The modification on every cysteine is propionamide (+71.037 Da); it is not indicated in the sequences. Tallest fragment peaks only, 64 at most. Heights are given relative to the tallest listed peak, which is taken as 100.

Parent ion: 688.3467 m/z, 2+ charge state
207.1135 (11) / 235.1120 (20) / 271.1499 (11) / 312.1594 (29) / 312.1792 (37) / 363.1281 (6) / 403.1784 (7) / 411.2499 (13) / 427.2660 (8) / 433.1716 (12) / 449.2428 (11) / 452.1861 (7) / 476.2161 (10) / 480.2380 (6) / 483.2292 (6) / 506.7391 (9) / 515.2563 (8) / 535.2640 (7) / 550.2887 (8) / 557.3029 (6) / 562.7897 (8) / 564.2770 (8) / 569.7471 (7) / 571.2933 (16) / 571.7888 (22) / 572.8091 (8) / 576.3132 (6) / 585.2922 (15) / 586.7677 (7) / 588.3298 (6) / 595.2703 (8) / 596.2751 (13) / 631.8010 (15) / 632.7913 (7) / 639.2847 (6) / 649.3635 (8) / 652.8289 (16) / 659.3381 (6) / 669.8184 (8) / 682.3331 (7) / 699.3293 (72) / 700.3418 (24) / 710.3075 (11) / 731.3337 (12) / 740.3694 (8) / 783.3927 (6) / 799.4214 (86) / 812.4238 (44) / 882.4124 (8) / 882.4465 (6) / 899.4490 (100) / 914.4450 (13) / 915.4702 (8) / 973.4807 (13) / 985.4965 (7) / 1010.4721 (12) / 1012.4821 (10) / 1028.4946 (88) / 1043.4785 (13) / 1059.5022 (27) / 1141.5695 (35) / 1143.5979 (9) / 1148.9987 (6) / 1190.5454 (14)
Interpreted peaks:
312.1792 → y2 +HR
411.2499 → y3 +V
585.2922 → y4 +C
699.3293 → y5 +N
812.4238 → y6 +I
899.4490 → y7 +S
1028.4946 → y8 +E
1141.5695 → y9 +L
571.2933 → y9(2+)
652.8289 → y10(2+) +Y
235.1120 → b2 +AY
564.2770 → b5 +LES
882.4124 → y7-NH3
1010.4721 → y8-H2O
562.7897 → y9-NH3(2+)
659.3381 → b6-H2O
207.1135 → a2
Match: AYLESINCVHR
Probability correct: 0.99
Precursor mass error: +5.4 ppm
Backbone bonds with an ion: 9 of 10
Neutral mass: 1374.679 Da

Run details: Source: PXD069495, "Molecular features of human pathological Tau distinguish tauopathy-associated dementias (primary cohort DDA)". Sample from Homo sapiens. Sample conditions: material: cerebral cortex; clinical group: chronic traumatic encephalopathy; extract: sarkosyl-insoluble fraction. Proteins were proteolysed with trypsin. The data come from timsTOF Pro.